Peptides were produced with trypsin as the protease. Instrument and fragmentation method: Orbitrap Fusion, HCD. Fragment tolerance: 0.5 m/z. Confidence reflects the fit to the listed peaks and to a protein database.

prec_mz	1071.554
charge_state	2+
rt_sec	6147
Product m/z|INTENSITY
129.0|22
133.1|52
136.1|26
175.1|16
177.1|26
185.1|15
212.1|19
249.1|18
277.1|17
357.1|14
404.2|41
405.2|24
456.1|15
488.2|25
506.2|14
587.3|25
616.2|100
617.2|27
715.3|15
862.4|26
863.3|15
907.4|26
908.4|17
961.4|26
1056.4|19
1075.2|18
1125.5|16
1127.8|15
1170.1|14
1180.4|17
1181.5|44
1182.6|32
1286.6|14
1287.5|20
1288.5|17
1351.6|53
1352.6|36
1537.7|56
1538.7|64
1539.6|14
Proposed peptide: unknown